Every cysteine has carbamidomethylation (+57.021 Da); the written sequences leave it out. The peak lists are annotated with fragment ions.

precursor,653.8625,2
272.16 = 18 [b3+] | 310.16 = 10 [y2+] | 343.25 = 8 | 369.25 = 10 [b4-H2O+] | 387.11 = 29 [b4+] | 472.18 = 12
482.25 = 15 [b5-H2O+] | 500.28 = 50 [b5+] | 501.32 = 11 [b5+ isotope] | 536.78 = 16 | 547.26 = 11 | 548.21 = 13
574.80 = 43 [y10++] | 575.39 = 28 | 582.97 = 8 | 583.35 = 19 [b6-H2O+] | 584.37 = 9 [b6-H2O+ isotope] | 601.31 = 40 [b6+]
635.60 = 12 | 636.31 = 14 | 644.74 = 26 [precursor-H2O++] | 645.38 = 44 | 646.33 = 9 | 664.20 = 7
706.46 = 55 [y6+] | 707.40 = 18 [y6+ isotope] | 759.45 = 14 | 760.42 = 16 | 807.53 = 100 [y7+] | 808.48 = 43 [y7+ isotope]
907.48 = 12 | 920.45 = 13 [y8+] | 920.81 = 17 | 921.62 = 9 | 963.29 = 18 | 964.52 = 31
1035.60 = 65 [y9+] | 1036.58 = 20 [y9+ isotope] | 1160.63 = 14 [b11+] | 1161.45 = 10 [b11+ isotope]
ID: SALDITPLSVYK
Conf.: 99%
Lower-ranked matches: nothing close
PTMs: none | Molecular formula: C60H99N13O19 | Matched intensity: 67% | Taxon: Prymnesium parvum | Residues the ladder does not order: S1-A2, P7-V10

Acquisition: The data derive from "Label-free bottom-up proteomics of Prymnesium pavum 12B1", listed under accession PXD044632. Sample: Prymnesium parvum. Proteins were subjected to digestion with trypsin. MS2 spectra: CID, acquired on Orbitrap Fusion. Fragment m/z values are accurate only to about 0.5.